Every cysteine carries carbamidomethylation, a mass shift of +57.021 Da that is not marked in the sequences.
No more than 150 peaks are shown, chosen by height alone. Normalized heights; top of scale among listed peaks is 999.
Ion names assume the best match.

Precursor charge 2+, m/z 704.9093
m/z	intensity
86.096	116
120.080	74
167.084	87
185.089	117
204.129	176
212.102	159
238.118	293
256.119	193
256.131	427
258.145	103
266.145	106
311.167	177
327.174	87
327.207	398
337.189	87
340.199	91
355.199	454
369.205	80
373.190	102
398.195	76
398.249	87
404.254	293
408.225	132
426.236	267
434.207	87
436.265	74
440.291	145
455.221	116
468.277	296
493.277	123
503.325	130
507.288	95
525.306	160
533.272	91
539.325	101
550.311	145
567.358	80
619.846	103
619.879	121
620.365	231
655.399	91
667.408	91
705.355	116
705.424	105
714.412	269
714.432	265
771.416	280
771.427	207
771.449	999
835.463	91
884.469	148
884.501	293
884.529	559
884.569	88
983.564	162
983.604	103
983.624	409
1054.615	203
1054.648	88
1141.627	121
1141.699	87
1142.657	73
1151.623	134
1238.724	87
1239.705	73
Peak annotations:
86.10  imm. L/I
238.12  int. APS-H2O
256.13  int. APS
258.15  int. SAV
327.21  a(4)+
337.19  b(4)-H2O+
355.20  b(4)+
404.25  y(4)+
408.23  b(5)-H2O+
426.24  b(5)+
503.33  y(5)+
507.29  b(6)-H2O+
525.31  b(6)+
620.37  b(7)-H2O+
714.41  y(7)+
771.43  y(8)+
884.53  y(9)+
983.60  y(10)+
1054.62  y(11)+
1238.72  y(13)+
Best hit: VAPSAVLGPNVSIGK, probability 0.99
Mods: none | Chemical formula: C63H109N17O19 | Theoretical neutral mass: 1407.8086 Da | Explained intensity: 40% | Bond coverage: 8 of 14 | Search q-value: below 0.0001 | Protein's organism: Homo sapiens | Measured neutral mass: 1407.804 Da

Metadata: The sample material stems from Homo sapiens. The digest was prepared with trypsin. Instrument of acquisition: TripleTOF 5600.